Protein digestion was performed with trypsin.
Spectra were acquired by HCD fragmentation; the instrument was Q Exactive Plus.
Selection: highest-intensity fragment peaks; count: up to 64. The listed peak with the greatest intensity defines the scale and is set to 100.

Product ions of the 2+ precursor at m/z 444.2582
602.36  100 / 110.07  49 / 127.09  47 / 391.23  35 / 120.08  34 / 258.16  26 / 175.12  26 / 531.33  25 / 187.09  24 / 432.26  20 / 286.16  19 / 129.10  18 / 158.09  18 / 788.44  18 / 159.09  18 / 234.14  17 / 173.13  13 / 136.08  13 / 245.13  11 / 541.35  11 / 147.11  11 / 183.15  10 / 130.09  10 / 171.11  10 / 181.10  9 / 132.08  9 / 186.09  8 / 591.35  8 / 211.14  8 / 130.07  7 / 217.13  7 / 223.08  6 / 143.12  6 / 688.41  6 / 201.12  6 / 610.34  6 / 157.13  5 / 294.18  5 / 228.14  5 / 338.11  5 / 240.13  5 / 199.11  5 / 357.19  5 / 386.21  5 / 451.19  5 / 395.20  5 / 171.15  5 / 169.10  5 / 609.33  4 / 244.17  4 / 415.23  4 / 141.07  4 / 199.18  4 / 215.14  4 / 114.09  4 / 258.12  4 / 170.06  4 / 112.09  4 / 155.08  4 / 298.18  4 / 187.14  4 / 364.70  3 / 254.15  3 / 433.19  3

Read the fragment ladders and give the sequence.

The precursor ion (m/z 444.2582, charge 2+) has a neutral mass of 886.502 Da.

Beginning at water plus a proton (19.018), read the y ions from the C-terminus:
y1 175.12: +156.10 = R
y? 432.26: +257.14 = possibly E + K, or R + T
y? 531.33: +99.07 = V
y? 602.36: +71.03 = A
y? 788.44: +186.08 = W
Spacing between the final y ion and MH+: 99.07 = V

b series from the N-terminal end, starting value H+ (1.007):
b2 286.16: +285.15 = possibly E + R, or V + W
b3 357.19: +71.03 = A

Reading, N- to C-terminus: VWAV<gap 257.14>R (unresolved stretches are given as masses).

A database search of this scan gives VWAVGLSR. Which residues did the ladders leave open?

257.14 = GLS (calculated 257.138)
The peptide's calculated mass is 886.502 Da.

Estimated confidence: 0.99
Peak annotations: 602.36 (y6), 258.16 (a2), 175.12 (y1), 531.33 (y5), 432.26 (y4), 286.16 (b2), 158.09 (y1-17), 788.44 (y7), 159.09 (imm(W)), 245.13 (y2-17), 228.14 (internal-AVG), 357.19 (b3), 386.21 (y7-17^2), 415.23 (y4-17), 112.09 (imm(R-17))